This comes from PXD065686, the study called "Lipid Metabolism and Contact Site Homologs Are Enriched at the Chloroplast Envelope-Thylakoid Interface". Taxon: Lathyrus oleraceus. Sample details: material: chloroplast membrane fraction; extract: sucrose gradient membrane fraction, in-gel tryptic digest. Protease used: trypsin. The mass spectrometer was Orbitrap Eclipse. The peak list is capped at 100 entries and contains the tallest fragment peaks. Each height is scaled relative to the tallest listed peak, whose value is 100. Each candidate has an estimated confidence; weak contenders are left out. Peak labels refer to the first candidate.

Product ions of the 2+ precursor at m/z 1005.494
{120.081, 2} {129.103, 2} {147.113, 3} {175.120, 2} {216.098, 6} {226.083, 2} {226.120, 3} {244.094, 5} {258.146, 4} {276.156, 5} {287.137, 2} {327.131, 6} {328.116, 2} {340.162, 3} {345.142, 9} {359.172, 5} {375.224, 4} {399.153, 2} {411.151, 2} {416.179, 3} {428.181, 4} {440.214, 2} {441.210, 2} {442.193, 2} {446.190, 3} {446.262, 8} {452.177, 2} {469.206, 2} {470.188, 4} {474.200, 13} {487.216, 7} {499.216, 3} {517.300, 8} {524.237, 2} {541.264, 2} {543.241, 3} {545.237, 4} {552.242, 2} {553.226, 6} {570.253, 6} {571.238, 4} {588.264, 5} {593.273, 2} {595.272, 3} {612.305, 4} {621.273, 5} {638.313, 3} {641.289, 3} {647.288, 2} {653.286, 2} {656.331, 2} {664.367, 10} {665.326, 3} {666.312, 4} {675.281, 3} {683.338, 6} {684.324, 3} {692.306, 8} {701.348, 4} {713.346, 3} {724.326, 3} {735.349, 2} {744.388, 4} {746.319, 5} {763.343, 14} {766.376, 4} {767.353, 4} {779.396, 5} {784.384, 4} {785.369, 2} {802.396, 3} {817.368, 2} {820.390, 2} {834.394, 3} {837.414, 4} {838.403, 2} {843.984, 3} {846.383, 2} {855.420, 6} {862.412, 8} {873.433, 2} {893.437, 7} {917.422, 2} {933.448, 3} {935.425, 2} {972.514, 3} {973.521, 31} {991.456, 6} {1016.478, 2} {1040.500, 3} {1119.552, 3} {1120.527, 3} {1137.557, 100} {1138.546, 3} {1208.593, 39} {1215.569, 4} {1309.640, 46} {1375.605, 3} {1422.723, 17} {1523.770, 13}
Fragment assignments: 120.08 = imm(F) | 129.10 = y1-18 | 147.11 = y1 | 216.10 = internal TN | 226.08 = internal NE-18 | 226.12 = b3-18 | 244.09 = internal NE | 258.15 = y2-18 | 276.16 = y2 | 287.14 = internal ATN | 327.13 = internal TNE-18 | 340.16 = b4-18 | 345.14 = internal TNE | 359.17 = internal PFN | 375.22 = y3 | 416.18 = internal ATNE | 446.19 = internal TNET | 446.26 = y4 | 469.21 = b5-18 | 470.19 = b5-17 | 474.20 = internal PFND | 487.22 = b5 | 517.30 = y5 | 570.25 = b6-18 | 571.24 = b6-17 | 588.26 = b6 | 664.37 = y6 | 683.34 = b7-18 | 684.32 = b7-17 | 692.31 = internal PFNDFA | 701.35 = b7 | 779.40 = y7 | 784.38 = b8-18 | 785.37 = b8-17 | 802.40 = b8 | 855.42 = b9-18 | 873.43 = b9 | 893.44 = y8 | 1040.50 = y9 | 1119.55 = y10-18 | 1120.53 = y10-17 | 1137.56 = y10 | 1208.59 = y11 | 1309.64 = y12 | 1422.72 = y13 | 1523.77 = y14
Call: AATNETLTAPFNDFAAVEK
Chance of being right: 0.99
Mods: none | Formula: C89H136N22O31 | Explained intensity: 67% | Backbone bonds with an ion: 14 of 18 | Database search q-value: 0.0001 | Protein: glutamate-1-semialdehyde 2,1-aminomutase (KIW84_050033, A0A9D4WIQ7) | Position in protein: 221-239 | Precursor neutral mass: 2008.973 Da | Stretches of unproven order: A1-E5